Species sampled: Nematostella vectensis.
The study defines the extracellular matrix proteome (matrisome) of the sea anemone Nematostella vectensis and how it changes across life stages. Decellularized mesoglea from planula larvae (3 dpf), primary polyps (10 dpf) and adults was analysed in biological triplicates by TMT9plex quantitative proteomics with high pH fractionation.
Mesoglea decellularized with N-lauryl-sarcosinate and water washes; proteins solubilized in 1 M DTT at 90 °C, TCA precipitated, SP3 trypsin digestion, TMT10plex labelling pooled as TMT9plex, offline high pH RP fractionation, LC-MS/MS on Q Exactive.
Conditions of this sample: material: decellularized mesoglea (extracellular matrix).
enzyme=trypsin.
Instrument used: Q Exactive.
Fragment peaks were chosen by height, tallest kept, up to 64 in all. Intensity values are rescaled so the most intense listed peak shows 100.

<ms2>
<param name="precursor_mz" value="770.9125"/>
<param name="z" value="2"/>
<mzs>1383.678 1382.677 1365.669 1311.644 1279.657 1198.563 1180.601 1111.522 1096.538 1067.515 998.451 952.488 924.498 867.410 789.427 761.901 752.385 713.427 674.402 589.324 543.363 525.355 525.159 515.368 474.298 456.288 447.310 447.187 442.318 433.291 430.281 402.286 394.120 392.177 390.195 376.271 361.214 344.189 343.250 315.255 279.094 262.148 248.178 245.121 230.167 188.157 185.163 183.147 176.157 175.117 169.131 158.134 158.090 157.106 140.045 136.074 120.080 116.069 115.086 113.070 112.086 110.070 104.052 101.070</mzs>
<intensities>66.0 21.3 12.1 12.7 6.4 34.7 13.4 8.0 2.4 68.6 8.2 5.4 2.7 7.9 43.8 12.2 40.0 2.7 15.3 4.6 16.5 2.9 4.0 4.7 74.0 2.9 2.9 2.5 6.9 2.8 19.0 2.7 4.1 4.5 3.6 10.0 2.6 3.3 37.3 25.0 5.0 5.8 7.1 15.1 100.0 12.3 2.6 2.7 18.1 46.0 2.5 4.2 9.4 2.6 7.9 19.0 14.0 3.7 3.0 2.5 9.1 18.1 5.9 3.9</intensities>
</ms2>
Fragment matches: 175.12 -> y1 +R, 262.15 -> y2 +S, 361.21 -> y3 +V, 474.30 -> y4 +L, 589.32 -> y5 +D, 752.39 -> y6 +Y, 867.41 -> y7 +D, 998.45 -> y8 +M, 1111.52 -> y9 +L, 1198.56 -> y10 +S, 343.25 -> b1 +(+229.16)-I, 430.28 -> b2 +S, 543.36 -> b3 +L, 674.40 -> b4 +M, 789.43 -> b5 +D, 952.49 -> b6 +Y, 1067.52 -> b7 +D, 1180.60 -> b8 +L, 1279.66 -> b9 +V, 157.11 -> y1-18, 158.09 -> y1-17, 245.12 -> y2-17, 344.19 -> y3-17, 456.29 -> y4-18, 525.36 -> b3-18, 315.26 -> a1, 402.29 -> a2, 515.37 -> a3, 924.50 -> a6, 761.90 -> parent-18(2+), 279.09 -> internal-DY, 392.18 -> internal-YDL, 394.12 -> internal-DYD, 447.19 -> internal-SLMD, 525.16 -> internal-MDYD, 104.05 -> imm(M), 112.09 -> imm(R-17), 136.07 -> imm(Y), 230.17 -> whole tag
Rank 1: (+229.16)-ISLMDYDLVSR, 0.99
Formula: C65[13C]4H114N15[15N]O21S | Precursor error: -4.2 ppm | Matched intensity: 74% | Backbone bonds with an ion: 10 of 10 | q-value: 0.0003 | Order taken from the database: none